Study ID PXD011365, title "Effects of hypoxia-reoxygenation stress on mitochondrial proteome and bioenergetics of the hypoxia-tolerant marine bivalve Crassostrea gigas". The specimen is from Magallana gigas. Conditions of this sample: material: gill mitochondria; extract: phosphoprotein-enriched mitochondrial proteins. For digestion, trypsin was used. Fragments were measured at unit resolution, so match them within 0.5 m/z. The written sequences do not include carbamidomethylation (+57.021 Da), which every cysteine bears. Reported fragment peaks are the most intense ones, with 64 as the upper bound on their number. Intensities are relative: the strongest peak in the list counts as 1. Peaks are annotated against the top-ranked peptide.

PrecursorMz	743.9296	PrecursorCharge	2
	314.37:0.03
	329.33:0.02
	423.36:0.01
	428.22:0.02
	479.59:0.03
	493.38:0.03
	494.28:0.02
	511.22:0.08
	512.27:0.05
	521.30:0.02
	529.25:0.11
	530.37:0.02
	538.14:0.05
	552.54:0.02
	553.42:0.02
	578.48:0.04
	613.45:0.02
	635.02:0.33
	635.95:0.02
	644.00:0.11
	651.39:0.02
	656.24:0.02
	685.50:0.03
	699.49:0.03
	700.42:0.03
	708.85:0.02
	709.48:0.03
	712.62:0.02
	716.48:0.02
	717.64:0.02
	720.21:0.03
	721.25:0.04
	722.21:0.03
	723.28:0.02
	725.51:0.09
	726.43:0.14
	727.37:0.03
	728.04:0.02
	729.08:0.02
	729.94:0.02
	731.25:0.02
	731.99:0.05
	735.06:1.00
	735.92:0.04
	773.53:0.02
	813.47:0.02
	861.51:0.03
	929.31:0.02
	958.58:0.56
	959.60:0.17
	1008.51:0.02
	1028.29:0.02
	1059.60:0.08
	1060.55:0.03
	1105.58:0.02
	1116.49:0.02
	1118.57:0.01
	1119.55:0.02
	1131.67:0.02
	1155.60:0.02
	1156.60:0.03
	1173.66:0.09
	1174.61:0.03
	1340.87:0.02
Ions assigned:
- y4, 538.14
- y5, 651.39
- y7, 861.51
- y8, 958.58
- y9, 1059.60
- y10, 1173.66
- y11^2+, 644.00
- y12^2+, 700.42
- b4, 428.22
- b5, 529.25
- y10-H2O, 1155.60
- y10-NH3, 1156.60
- y11-H2O^2+, 635.02
- b5-H2O, 511.22
- precursor-H2O^2+, 735.06
- b5 13C, 530.37
- y8 13C, 959.60
- y9 13C, 1060.55
- y10 13C, 1174.61
ID: SILNTPPLLDLYK
Conf.: 99%
Modifications: none; Molecular formula: C70H115N15O20; Calculated monoisotopic mass: 1485.8443 Da; Error: +0.2 ppm; Share of listed intensity explained: 69%; Protein match: Uncharacterized protein (A0A8W8IWZ4); Protein's organism: Magallana gigas; Precursor neutral mass: 1485.845 Da